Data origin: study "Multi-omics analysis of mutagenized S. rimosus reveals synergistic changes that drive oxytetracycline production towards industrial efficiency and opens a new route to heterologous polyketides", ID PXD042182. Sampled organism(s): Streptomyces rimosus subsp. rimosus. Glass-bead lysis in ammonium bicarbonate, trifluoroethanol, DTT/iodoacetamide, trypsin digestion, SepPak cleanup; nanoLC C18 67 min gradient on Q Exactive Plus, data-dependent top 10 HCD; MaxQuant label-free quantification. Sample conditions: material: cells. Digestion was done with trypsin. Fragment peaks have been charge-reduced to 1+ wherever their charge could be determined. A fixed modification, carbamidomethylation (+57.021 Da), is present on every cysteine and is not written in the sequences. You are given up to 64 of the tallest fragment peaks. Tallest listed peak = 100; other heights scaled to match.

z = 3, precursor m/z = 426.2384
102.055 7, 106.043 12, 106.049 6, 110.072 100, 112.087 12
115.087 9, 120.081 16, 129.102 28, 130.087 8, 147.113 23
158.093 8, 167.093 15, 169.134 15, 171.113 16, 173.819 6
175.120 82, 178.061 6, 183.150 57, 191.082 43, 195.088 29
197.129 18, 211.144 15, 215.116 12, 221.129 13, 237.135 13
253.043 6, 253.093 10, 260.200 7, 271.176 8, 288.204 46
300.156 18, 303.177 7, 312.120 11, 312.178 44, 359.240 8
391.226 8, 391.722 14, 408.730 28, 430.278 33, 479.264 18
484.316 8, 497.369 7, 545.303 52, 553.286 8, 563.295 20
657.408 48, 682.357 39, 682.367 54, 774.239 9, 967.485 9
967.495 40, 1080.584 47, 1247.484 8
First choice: VPLGEVHDALAR
How sure: high, 98%
Modifications: none
Theoretical neutral mass: 1275.6935 Da
Precursor mass error: -0.1 ppm
Explained intensity: 42%
Backbone bonds with an ion: 8 of 11
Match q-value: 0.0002
Protein: 15-cis-phytoene desaturase (pds2, A0ABY3YW43)
Taxon: Streptomyces rimosus
Precursor neutral mass: 1275.693 Da
Peaks accounted for: 102.055: immonium E, 110.072: immonium H, 112.087: immonium R-NH3, 158.093: y1-NH3, 169.134: a2, 175.120: y1, 197.129: b2, 300.156: LGE internal, 359.240: y3, 391.226: y7(2+), 430.278: y4, 545.303: y5, 682.367: y6, 967.495: y9, 1080.584: y10